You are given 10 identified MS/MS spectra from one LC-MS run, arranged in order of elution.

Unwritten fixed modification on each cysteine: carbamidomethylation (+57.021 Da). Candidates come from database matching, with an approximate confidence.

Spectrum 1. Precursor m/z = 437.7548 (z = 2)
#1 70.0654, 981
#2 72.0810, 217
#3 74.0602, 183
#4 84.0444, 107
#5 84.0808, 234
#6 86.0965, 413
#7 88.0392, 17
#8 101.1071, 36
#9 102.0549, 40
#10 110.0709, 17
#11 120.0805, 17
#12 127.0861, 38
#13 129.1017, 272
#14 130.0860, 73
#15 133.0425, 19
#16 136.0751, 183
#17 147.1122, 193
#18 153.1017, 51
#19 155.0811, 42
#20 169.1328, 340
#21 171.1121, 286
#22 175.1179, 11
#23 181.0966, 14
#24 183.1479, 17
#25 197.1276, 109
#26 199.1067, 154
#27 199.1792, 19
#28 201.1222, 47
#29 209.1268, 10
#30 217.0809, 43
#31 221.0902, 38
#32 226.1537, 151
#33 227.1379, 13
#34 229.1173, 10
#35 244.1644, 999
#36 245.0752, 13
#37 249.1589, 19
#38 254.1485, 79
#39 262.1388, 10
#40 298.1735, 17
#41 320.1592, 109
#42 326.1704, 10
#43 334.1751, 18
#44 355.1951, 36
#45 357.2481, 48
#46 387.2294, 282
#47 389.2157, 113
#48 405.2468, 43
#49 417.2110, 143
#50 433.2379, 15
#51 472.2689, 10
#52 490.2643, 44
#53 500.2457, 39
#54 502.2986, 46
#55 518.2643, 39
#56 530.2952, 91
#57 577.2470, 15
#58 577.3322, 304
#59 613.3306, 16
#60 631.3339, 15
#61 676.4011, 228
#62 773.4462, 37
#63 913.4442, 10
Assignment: TPVGYIPK
Conf.: confident
Mods: none
Bond coverage: 7 of 7
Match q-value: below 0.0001
From protein: phosphoenolpyruvate carboxykinase (GTP) (MEDL_62370, A0A8S3UYT5)
Labelled peaks: immonium P = 70.0654 | immonium V = 72.0810 | a1 = 74.0602 | immonium K-NH3 = 84.0808 | immonium L/I = 86.0965 | immonium K = 101.1071 | y1-H2O = 129.1017 | y1-NH3 = 130.0860 | immonium Y = 136.0751 | y1 = 147.1122 | PV-CO internal = 169.1328 | a2 = 171.1121 | b2-H2O = 181.0966 | PV internal = 197.1276 | b2 = 199.1067 | GY internal = 221.0902 | y2-H2O = 226.1537 | y2-NH3 = 227.1379 | y2 = 244.1644 | PVG internal = 254.1485 | b3 = 298.1735 | VGY internal = 320.1592 | GYI internal = 334.1751 | b4 = 355.1951 | y3 = 357.2481 | y7++ = 387.2294 | PVGY internal = 417.2110 | a5 = 490.2643 | b5-H2O = 500.2457 | y4-H2O = 502.2986 | b5 = 518.2643 | PVGYI internal = 530.2952 | y5 = 577.3322 | b6-H2O = 613.3306 | y6 = 676.4011 | y7 = 773.4462

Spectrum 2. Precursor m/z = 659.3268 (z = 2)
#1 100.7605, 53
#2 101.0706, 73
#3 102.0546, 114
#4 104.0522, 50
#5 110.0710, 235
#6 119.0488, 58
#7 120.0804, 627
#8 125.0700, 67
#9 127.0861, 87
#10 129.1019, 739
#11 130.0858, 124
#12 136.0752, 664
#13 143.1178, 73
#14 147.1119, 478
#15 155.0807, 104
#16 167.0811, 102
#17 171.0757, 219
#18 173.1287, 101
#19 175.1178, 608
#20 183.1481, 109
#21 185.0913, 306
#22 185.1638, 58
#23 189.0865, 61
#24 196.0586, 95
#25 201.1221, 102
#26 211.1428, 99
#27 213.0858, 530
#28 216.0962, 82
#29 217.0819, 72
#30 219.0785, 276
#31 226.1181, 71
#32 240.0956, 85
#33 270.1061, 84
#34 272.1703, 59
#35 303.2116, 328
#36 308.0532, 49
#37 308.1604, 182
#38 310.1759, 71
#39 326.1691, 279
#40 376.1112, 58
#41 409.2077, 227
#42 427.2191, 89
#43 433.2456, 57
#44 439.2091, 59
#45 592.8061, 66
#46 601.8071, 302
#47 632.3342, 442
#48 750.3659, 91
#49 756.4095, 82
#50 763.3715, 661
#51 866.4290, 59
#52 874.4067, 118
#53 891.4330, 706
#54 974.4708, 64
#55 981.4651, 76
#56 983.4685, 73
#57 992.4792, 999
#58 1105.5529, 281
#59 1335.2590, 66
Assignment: DPLTQMAEEKR
Conf.: confident
Mods: none
Bond coverage: 8 of 10
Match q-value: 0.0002
From protein: SEPT7 (MEDL_45425, A0A8S3TVI5)
Labelled peaks: immonium Q = 101.0706 | immonium E = 102.0546 | immonium M = 104.0522 | y1 = 175.1178 | PL-CO internal = 183.1481 | a2 = 185.0913 | PL internal = 211.1428 | b2 = 213.0858 | y2 = 303.2116 | b3-H2O = 308.1604 | b3 = 326.1691 | b4-H2O = 409.2077 | b4 = 427.2191 | y10-H2O++ = 592.8061 | y10++ = 601.8071 | y5 = 632.3342 | y6 = 763.3715 | y7-NH3 = 874.4067 | y7 = 891.4330 | y8-H2O = 974.4708 | y8 = 992.4792 | y9 = 1105.5529

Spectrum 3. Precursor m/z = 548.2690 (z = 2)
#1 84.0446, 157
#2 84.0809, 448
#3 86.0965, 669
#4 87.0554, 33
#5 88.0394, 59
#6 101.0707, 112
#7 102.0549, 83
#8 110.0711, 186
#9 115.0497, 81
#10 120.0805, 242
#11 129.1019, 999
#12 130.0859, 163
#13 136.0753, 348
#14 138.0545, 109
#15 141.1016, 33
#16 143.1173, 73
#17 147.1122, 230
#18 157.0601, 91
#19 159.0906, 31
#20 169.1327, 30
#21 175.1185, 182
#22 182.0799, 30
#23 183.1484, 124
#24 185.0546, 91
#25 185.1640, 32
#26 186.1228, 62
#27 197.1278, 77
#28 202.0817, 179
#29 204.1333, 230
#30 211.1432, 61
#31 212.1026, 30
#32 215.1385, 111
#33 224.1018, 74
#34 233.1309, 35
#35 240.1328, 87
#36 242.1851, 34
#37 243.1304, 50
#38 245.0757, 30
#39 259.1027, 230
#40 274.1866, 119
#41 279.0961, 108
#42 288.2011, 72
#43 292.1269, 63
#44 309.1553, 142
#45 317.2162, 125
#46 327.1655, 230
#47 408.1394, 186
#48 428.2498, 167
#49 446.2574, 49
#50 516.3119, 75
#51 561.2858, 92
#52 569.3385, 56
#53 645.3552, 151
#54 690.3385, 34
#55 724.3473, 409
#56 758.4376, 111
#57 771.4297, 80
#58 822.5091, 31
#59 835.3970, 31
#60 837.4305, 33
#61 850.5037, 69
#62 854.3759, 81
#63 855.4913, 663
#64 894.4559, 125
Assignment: SNGIYDEIGK
Conf.: confident
Mods: none
Bond coverage: 8 of 9
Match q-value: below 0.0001
From protein: Uncharacterized protein (MEDL_59668, A0A8S3UNQ8)
Labelled peaks: immonium E-H2O = 84.0446 | immonium K-NH3 = 84.0809 | immonium L/I = 86.0965 | immonium N = 87.0554 | immonium D = 88.0394 | immonium E = 102.0549 | y1-H2O = 129.1019 | y1-NH3 = 130.0859 | immonium Y = 136.0753 | y1 = 147.1122 | b2-NH3 = 185.0546 | y2-H2O = 186.1228 | b2 = 202.0817 | y2 = 204.1333 | b3 = 259.1027 | y3 = 317.2162 | YDE internal = 408.1394 | y4-H2O = 428.2498 | y4 = 446.2574 | y5 = 561.2858 | y6 = 724.3473 | y7 = 837.4305 | y8 = 894.4559

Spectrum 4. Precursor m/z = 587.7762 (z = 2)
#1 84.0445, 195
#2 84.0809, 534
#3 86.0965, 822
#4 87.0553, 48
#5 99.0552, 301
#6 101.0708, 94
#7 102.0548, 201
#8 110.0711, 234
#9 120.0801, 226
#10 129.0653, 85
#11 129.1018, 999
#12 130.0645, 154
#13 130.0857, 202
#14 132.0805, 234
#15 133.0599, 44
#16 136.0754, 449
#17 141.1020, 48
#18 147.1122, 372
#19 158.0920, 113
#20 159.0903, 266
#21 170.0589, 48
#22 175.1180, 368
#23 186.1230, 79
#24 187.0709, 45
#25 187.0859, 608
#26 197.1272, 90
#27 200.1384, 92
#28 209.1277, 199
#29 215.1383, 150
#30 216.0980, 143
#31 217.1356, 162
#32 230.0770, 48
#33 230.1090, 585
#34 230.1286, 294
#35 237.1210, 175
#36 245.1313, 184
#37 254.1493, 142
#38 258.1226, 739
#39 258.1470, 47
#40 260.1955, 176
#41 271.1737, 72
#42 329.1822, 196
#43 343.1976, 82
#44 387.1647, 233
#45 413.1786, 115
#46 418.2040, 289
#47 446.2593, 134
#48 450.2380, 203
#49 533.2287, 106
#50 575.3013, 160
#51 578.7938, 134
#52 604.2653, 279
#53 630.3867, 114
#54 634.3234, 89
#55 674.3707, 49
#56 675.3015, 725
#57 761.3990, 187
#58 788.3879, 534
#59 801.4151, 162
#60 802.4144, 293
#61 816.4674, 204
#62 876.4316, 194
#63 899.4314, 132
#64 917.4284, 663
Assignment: AWEIAADNER
Conf.: confident
Mods: none
Bond coverage: 7 of 9
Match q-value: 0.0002
Labelled peaks: immonium E-H2O = 84.0445 | immonium L/I = 86.0965 | immonium N = 87.0553 | immonium E = 102.0548 | y1-NH3 = 158.0920 | immonium W = 159.0903 | y1 = 175.1180 | a2 = 230.1286 | b2 = 258.1226 | b3 = 387.1647 | y3 = 418.2040 | y4 = 533.2287 | y5 = 604.2653 | y6 = 675.3015 | y7 = 788.3879 | y8 = 917.4284

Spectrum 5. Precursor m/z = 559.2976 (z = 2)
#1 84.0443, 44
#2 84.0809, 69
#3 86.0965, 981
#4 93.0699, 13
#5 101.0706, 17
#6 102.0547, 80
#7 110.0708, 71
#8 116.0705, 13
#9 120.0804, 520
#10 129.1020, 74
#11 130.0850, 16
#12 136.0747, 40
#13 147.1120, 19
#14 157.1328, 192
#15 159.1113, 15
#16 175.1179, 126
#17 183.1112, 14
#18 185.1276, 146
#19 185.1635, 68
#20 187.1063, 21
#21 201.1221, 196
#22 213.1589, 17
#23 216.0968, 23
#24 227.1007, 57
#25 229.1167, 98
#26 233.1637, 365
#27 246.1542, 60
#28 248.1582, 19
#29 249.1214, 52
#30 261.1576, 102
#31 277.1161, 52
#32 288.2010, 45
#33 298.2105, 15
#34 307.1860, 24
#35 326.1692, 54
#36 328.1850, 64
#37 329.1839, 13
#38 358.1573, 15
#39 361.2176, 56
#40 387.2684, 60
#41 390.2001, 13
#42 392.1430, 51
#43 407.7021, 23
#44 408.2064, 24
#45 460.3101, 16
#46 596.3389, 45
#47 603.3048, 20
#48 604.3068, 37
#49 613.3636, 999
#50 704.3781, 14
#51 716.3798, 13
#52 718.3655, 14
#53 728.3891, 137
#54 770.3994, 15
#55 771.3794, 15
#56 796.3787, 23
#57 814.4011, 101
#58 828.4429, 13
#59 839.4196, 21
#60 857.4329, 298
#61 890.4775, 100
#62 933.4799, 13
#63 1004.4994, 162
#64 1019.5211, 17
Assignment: IFEDPEVIR
Conf.: confident
Mods: none
Bond coverage: 7 of 8
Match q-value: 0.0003
From protein: Eukaryotic translation initiation factor 3 subunit E,Eukaryotic translation initiation factor 3 subunit E-B,Eukaryotic translation initiation factor 3 subunit E-A (MEDL_37333, A0A8S3T0L3)
Labelled peaks: immonium E-H2O = 84.0443 | immonium L/I = 86.0965 | immonium E = 102.0547 | immonium F = 120.0804 | y1 = 175.1179 | VI-CO internal = 185.1635 | EV-CO internal = 201.1221 | VI internal = 213.1589 | PE internal = 227.1007 | EV internal = 229.1167 | a2 = 233.1637 | FE-CO internal = 249.1214 | b2 = 261.1576 | FE internal = 277.1161 | y2 = 288.2010 | y5++ = 307.1860 | PEV internal = 326.1692 | y3 = 387.2684 | b3 = 390.2001 | FED internal = 392.1430 | y5-NH3 = 596.3389 | y5 = 613.3636 | y6 = 728.3891 | y7-H2O = 839.4196 | y7 = 857.4329 | y8 = 1004.4994

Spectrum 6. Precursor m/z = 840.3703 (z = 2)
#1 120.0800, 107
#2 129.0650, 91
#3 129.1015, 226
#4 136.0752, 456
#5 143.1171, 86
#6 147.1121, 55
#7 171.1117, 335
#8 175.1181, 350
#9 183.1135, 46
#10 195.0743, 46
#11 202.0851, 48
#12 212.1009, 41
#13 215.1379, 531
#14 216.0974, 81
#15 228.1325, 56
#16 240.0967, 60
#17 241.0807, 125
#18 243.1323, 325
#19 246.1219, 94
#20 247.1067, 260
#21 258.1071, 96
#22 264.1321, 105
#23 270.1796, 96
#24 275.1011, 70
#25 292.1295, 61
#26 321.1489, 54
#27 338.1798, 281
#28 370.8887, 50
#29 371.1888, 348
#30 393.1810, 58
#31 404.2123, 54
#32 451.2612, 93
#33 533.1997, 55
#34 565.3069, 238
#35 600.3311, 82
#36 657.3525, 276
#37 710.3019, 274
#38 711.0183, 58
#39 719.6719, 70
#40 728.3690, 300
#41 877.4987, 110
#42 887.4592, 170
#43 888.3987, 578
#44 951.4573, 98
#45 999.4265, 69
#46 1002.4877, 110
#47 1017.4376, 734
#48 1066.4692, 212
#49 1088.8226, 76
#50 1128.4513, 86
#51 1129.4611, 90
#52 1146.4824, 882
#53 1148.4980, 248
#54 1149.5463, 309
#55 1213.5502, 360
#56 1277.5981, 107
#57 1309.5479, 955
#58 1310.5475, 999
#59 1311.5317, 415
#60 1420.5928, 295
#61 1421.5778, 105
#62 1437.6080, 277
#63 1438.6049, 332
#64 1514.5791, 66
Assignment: LEQYEECYNLYR
Conf.: confident
Mods: only the fixed ones
Bond coverage: 10 of 11
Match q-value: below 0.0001
From protein: Signal recognition particle subunit SRP72 (MEDL_68478, A0A8S3VH05)
Labelled peaks: immonium Y = 136.0752 | y1 = 175.1181 | a2 = 215.1379 | NL internal = 228.1325 | EQ-H2O internal = 240.0967 | b2 = 243.1323 | EQ internal = 258.1071 | QY-CO internal = 264.1321 | QY internal = 292.1295 | y2 = 338.1798 | b3 = 371.1888 | y3 = 451.2612 | y4 = 565.3069 | y10-H2O++ = 710.3019 | y5 = 728.3690 | y6 = 888.3987 | y7-H2O = 999.4265 | y7 = 1017.4376 | y8-NH3 = 1129.4611 | y8 = 1146.4824 | y9 = 1309.5479 | y9 M+1 = 1310.5475 | y10-NH3 = 1420.5928 | y10 = 1437.6080 | y10 M+1 = 1438.6049

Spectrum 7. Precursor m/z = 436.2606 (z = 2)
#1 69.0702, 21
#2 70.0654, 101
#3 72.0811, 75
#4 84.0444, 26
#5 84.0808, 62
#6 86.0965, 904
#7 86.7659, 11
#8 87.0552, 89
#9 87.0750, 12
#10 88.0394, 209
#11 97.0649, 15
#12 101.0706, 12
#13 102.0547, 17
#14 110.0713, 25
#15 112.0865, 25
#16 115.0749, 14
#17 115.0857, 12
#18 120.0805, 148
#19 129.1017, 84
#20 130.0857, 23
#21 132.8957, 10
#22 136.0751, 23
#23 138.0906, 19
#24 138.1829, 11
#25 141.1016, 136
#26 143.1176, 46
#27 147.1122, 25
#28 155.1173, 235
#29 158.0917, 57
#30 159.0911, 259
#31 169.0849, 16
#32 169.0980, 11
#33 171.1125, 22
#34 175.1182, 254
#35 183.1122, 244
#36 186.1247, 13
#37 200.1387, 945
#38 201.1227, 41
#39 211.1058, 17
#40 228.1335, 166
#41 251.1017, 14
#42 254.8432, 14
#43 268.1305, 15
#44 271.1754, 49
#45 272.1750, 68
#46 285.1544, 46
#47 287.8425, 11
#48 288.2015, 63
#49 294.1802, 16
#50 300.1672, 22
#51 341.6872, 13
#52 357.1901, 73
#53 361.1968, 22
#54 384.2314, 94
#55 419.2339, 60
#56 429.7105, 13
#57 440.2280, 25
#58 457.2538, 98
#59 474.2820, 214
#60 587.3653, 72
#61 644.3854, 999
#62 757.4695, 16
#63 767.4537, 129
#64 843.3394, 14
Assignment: NIGIWLR
Conf.: confident
Mods: none
Bond coverage: 6 of 6
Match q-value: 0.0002
From protein: 60S ribosomal protein L18a (MEDL_65605, A0A8S3V934)
Labelled peaks: immonium L/I = 86.0965 | a1 = 87.0552 | immonium R-NH3 = 112.0865 | IG-CO internal = 143.1176 | y1-NH3 = 158.0917 | immonium W = 159.0911 | IG internal = 171.1125 | y1 = 175.1182 | a2 = 200.1387 | b2-NH3 = 211.1058 | b2 = 228.1335 | b3-NH3 = 268.1305 | y2-NH3 = 271.1754 | IW-CO internal = 272.1750 | b3 = 285.1544 | y2 = 288.2015 | IW internal = 300.1672 | GIW internal = 357.1901 | y3-NH3 = 457.2538 | y3 = 474.2820 | y4 = 587.3653 | y5 = 644.3854 | y6 = 757.4695

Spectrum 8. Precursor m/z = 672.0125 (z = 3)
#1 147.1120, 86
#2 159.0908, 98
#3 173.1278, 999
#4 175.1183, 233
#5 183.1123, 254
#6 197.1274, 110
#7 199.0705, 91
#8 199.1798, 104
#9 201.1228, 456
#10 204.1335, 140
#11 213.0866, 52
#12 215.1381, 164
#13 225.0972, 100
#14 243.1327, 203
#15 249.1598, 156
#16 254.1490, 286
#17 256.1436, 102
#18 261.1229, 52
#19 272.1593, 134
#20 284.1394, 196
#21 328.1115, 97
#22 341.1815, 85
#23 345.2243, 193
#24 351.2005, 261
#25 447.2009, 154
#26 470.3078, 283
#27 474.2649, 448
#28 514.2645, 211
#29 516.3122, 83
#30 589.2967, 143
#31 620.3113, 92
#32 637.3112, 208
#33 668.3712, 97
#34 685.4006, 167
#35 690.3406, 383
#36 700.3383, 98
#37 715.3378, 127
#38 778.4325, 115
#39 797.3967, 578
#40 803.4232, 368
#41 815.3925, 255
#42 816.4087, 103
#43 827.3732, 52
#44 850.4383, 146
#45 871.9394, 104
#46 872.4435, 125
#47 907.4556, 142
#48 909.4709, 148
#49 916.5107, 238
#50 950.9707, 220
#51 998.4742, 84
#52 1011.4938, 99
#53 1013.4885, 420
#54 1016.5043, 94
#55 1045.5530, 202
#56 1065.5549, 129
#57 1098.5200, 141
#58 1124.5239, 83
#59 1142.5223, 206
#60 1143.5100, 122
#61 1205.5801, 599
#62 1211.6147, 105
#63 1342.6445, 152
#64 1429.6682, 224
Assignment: LSALSLSHCELLTDEGIR
Conf.: confident
Mods: only the fixed ones
Bond coverage: 15 of 17
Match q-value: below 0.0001
From protein: FBXL2_20 (MEDL_15824, A0A8S3R368)
Labelled peaks: a2 = 173.1278 | y1 = 175.1183 | b2-H2O = 183.1123 | LT-H2O internal = 197.1274 | b2 = 201.1228 | LT internal = 215.1381 | SH internal = 225.0972 | EL internal = 243.1327 | b3-H2O = 254.1490 | b3 = 272.1593 | y3 = 345.2243 | y4 = 474.2649 | y5 = 589.2967 | y6 = 690.3406 | y12++ = 715.3378 | y7 = 803.4232 | y14++ = 815.3925 | y15++ = 871.9394 | y15++ M+1 = 872.4435 | y16++ = 907.4556 | y8 = 916.5107 | y17++ = 950.9707 | y9 = 1045.5530 | b10 = 1098.5200 | y10 = 1205.5801 | b11 = 1211.6147 | y11 = 1342.6445 | y12 = 1429.6682
Apparently also in the isolation window: SLESEPWYFGK [z=2] - y1 = 147.1120 | y2 = 204.1335 | y3 = 351.2005 | y4 = 514.2645 | y5 = 700.3383 | y6 = 797.3967

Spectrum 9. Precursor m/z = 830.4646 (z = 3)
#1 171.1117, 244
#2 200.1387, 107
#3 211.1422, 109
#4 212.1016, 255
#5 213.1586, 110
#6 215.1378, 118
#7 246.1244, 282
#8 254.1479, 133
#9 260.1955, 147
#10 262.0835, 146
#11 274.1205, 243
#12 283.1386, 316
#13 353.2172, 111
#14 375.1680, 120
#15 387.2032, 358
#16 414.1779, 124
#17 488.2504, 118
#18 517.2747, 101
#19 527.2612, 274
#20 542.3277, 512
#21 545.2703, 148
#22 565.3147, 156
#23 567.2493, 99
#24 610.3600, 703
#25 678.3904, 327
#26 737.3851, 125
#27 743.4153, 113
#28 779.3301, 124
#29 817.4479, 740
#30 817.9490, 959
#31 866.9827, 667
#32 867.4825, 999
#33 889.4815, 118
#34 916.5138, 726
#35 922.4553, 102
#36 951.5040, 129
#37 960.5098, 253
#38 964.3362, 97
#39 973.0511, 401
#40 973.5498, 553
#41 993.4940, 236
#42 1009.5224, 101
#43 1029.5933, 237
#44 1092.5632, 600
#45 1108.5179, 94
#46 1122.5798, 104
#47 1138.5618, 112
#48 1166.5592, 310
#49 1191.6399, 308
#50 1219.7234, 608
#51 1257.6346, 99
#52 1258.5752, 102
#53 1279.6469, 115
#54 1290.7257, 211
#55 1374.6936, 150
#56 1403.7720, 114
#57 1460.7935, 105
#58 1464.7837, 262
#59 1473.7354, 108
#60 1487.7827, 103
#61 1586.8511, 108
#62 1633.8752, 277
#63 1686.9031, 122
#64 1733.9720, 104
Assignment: GLTCLLVVGIEDPVRPEVPNAIK
Conf.: fairly confident
Mods: only the fixed ones
Bond coverage: 10 of 22
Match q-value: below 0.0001
From protein: Calcium-transporting ATPase (MEDL_42042, A0A8S3TCB2)
Labelled peaks: b2 = 171.1117 | PN internal = 212.1016 | LV internal = 213.1586 | LT internal = 215.1378 | CL-CO internal = 246.1244 | b3-H2O = 254.1479 | y2 = 260.1955 | TC internal = 262.0835 | CL internal = 274.1205 | PNA internal = 283.1386 | LTC internal = 375.1680 | CLL internal = 387.2032 | b4-H2O = 414.1779 | LTCL internal = 488.2504 | a5 = 517.2747 | b5-H2O = 527.2612 | y5 = 542.3277 | b5 = 545.2703 | y11++ = 610.3600 | PVRPEV internal = 678.3904 | y15++ = 817.4479 | y15++ M+1 = 817.9490 | y16++ = 866.9827 | y8 = 867.4825 | y17++ = 916.5138 | y18++ = 973.0511 | y18++ M+1 = 973.5498 | y19++ = 1029.5933 | y11 = 1219.7234 | y15 = 1633.8752

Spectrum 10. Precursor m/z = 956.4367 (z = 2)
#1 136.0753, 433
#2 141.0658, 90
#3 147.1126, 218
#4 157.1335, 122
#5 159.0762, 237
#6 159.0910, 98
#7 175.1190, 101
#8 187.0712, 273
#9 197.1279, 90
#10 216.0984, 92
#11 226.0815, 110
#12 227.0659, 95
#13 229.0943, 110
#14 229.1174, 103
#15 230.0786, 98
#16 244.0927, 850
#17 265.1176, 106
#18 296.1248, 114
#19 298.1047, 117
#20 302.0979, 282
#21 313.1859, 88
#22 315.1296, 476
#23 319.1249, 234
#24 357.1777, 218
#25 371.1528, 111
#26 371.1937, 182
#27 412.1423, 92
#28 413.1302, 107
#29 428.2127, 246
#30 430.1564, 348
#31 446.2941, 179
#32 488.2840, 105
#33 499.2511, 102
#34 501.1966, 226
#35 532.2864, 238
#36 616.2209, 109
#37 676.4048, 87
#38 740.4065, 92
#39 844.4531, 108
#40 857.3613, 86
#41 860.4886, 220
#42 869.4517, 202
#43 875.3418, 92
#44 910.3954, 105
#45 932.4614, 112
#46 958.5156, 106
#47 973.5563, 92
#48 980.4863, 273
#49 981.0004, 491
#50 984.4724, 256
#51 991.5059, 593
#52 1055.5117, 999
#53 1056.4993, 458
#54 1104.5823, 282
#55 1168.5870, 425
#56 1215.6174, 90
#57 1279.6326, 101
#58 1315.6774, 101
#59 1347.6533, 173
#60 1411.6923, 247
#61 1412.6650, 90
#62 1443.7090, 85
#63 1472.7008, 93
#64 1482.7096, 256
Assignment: DADQADQIADEFM(+15.99)SLVK
Conf.: confident
Mods: oxidation on M13
Bond coverage: 12 of 16
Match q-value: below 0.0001
From protein: Peroxisomal bifunctional enzyme (MEDL_8554, A0A8S3QAR5)
Labelled peaks: y1 = 147.1126 | a2 = 159.0762 | b2 = 187.0712 | b3 = 302.0979 | QIA internal = 313.1859 | ADQ internal = 315.1296 | DQI internal = 357.1777 | b4-H2O = 412.1423 | b4-NH3 = 413.1302 | ADQI internal = 428.2127 | b4 = 430.1564 | y4 = 446.2941 | b5 = 501.1966 | b6 = 616.2209 | y6-CH4SO = 676.4048 | y6 = 740.4065 | b8 = 857.3613 | y7 = 869.4517 | b9-H2O = 910.3954 | y8 = 984.4724 | y9-CH4SO = 991.5059 | y9 = 1055.5117 | y10 = 1168.5870 | y11-NH3 = 1279.6326 | y12 = 1411.6923 | y13 = 1482.7096

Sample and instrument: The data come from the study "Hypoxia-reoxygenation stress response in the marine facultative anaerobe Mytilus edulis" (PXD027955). Sampled organism(s): Mytilus edulis. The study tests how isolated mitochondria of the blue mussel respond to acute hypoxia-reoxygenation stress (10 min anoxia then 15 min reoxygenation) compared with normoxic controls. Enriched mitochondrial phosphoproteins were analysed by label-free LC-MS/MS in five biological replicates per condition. Conditions of this sample: material: digestive gland mitochondria; extract: phosphoprotein enrichment; treatment: normoxic control. The proteins had been digested by trypsin. Instrument = Q Exactive.